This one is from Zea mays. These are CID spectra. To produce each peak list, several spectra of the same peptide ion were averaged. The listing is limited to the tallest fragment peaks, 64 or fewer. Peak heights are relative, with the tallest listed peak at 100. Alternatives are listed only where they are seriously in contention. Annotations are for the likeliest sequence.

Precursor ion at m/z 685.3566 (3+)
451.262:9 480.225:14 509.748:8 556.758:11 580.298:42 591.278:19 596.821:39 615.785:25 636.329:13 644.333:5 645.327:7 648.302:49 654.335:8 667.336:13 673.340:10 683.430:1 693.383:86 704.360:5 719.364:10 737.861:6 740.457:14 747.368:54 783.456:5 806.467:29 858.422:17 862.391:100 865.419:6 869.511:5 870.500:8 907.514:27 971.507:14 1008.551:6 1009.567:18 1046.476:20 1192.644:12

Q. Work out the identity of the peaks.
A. 451.262 [y3 +YLR]; 580.298 [y4 +E]; 693.383 [y5 +L]; 806.467 [y6 +L]; 907.514 [y7 +T]; 1008.551 [y8 +T]; 1192.644 [y10 +PS]; 596.821 [y10++]; 654.335 [y11++ +D]; 591.278 [b5]; 648.302 [b6 +G]; 747.368 [b7 +V]; 862.391 [b8 +D]; 480.225 [b9++ +P]; 1046.476 [b10 +S]; 737.861 [b14++]; 645.327 [y11-H2O++]; 615.785 [b12-H2O++]; 719.364 [a7]

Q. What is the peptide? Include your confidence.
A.
- RYEAAGVDPSTTLLEYLR, 0.99

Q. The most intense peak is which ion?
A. m/z 862.391 is due to b8, that is, the first 8 residues (RYEAAGVD), charge 1+.